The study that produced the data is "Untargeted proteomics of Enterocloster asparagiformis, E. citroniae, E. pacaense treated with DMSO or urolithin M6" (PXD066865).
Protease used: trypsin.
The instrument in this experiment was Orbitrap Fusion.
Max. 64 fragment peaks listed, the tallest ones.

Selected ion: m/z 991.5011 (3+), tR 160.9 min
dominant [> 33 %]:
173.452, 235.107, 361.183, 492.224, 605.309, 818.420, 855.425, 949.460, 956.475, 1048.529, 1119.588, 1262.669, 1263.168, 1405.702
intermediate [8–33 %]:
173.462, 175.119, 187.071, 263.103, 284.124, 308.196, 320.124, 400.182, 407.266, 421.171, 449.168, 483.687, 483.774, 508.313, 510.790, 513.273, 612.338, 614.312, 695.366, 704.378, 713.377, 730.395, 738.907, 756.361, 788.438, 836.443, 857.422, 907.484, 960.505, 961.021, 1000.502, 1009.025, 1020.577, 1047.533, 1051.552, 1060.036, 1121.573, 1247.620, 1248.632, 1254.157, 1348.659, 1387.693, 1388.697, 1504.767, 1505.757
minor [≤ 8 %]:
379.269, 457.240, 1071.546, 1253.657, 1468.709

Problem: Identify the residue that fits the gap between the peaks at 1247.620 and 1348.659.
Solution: Observed 101.039, residue mass 101.048, matched to threonine (T).

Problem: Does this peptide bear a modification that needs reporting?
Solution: No modifications to list.

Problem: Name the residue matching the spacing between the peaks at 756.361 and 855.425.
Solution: Delta = 99.064; match: valine (V) (residue mass 99.068).

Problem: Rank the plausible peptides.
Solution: {"DFGEPPLVTPSSQIVGTQAVMNVIMGER": "very high"}

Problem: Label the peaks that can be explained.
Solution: 175.119 (y1), 361.183 (y3), 492.224 (y4), 605.309 (y5), 704.378 (y6), 818.420 (y7), 949.460 (y8), 1048.529 (y9), 1247.620 (y11), 1348.659 (y12), 1405.702 (y13), 1504.767 (y14), 1009.025 (y19 2+), 1262.669 (y24 2+), 263.103 (b2), 320.124 (b3), 449.168 (b4), 756.361 (b7), 855.425 (b8), 956.475 (b9), 1387.693 (y13-H2O), 1000.502 (y19-NH3 2+), 1253.657 (y24-H2O 2+), 1254.157 (y24-NH3 2+), 235.107 (a2), 421.171 (a4), 187.071 (GE internal), 284.124 (GEP internal), 308.196 (PPL internal), 400.182 (PSSQ internal), 407.266 (PPLV internal), 508.313 (PPLVT internal), 612.338 (PSSQIV internal), 1248.632 (y11 isotope), 1263.168 (y24 2+ isotope), 1388.697 (y13-H2O isotope), 1505.757 (y14 isotope)

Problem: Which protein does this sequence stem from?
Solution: Oxaloacetate decarboxylase alpha subunit (ABID13_002800, A0AA41K5X9, Enterocloster citroniae), residues 338 to 365; number of other genes with the same peptide: 1.